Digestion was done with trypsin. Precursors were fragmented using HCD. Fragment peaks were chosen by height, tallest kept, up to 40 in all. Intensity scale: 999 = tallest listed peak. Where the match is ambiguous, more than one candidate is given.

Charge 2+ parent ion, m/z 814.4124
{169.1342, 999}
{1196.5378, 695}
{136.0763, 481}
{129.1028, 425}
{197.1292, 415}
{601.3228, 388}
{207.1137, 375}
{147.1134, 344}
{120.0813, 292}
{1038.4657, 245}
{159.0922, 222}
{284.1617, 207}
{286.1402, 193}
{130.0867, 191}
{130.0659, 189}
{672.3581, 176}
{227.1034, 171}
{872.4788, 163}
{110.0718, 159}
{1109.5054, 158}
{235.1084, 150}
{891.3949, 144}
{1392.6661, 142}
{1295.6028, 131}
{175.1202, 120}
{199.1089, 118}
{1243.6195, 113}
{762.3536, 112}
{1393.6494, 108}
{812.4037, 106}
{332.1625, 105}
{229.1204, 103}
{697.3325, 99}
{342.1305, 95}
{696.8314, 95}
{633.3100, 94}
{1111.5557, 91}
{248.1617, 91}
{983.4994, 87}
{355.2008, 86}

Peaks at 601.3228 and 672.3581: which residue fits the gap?
That is a gap of 71.0353, so it matches alanine (A) (residue mass 71.0371).

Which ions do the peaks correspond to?
ion	m/z
y1+	147.1134
y5+	601.3228
y6+	672.3581
y8+	872.4788
y11+	1243.6195
b2+	229.1204
b3+	286.1402
y1-H2O+	129.1028
y1-NH3+	130.0867
y9-NH3+	983.4994
y10-NH3+	1111.5557
internal-PDE	342.1305

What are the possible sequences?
{"IDGVDQQSLAPDEIK": "confident"}
Likely interfering peptide: AYPVSAFEEEEEVK [z=2] - b2+ 235.1084, b3+ 332.1625, y5+ 633.3100, y6+ 762.3536, y7+ 891.3949, y8+ 1038.4657, y9+ 1109.5054, y10+ 1196.5378, y11+ 1295.6028, y12+ 1392.6661